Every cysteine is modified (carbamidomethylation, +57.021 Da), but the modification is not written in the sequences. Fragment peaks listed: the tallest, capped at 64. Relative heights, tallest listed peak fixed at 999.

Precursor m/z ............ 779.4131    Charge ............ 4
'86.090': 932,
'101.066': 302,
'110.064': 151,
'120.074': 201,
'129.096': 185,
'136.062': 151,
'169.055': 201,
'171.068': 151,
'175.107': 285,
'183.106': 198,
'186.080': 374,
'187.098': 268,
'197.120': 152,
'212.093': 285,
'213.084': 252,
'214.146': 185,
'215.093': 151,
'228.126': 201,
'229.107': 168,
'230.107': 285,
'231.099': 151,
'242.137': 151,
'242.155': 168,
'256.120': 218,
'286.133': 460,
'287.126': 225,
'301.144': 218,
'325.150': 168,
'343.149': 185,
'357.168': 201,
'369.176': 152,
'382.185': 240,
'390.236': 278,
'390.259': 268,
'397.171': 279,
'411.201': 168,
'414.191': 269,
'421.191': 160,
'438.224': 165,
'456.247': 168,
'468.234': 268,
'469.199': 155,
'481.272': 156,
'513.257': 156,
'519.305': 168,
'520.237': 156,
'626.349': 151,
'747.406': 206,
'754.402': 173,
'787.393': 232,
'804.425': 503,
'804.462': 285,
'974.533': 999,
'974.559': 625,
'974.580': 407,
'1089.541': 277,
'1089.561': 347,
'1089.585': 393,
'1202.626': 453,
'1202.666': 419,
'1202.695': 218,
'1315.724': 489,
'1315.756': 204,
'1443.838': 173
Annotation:
mz,ion
747.406,y6
804.425,y7 +G
974.533,y9 +GL
1089.561,y10 +D
1315.724,y12 +IL
787.393,y7-NH3
469.199,b5-NH3
Suggested sequence: GQTQALSVCTLGALGDVQILDGLGVEESKR [60%]
Measured neutral mass: 3113.623 Da

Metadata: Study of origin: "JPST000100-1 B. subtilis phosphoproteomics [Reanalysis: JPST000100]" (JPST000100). The sample was obtained from Bacillus subtilis. Experimental condition: extract: phosphopeptide enrichment. Proteins were subjected to digestion with trypsin. For these measurements the instrument was TripleTOF 5600.